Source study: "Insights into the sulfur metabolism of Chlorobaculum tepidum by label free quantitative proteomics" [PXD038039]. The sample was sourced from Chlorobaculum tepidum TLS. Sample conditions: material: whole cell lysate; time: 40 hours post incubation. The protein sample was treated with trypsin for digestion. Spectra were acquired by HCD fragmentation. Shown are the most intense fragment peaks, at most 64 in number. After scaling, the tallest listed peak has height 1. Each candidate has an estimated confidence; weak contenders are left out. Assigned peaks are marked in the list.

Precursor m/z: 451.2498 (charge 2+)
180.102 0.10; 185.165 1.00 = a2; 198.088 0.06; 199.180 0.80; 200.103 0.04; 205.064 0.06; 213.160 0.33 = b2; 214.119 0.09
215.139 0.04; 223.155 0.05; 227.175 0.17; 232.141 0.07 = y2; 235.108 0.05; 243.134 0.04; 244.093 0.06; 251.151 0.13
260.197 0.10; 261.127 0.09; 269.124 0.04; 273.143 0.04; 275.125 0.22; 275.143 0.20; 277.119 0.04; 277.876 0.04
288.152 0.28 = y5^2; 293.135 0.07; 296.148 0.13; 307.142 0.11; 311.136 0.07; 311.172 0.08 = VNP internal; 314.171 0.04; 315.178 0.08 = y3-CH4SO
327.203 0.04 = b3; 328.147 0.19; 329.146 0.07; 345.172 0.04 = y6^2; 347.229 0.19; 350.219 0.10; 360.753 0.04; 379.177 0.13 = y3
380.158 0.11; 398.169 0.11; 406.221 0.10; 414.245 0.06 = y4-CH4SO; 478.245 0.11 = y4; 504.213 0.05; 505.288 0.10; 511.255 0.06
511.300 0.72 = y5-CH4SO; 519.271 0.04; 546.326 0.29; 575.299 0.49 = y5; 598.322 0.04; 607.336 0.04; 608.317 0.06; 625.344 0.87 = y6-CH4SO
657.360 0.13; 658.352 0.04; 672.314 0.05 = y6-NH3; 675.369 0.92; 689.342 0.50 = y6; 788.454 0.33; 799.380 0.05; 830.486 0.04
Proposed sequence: LVNPVM(ox)GR
Certainty: high
Elemental formula: C38H68N12O11S
Mass error: -0.1 ppm
Intensity explained: 45%
Backbone bonds with an ion: 5 of 7
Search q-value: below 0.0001
From protein: YbaK/aminoacyl-tRNA synthetase-associated domain-containing protein (CT1883, Q8KBA6)
Location: 143-150
Protein's organism: Chlorobaculum tepidum
Observed mass: 900.485 Da
Residues whose order the peaks leave open: L1-V2, G7-R8
Probable second peptide in the scan: IIEAQSLK, 2+, precursor 451.27. Ions: b2 227.175, y2 260.197, y3 347.229, y5 546.326, y6 675.369, y7 788.454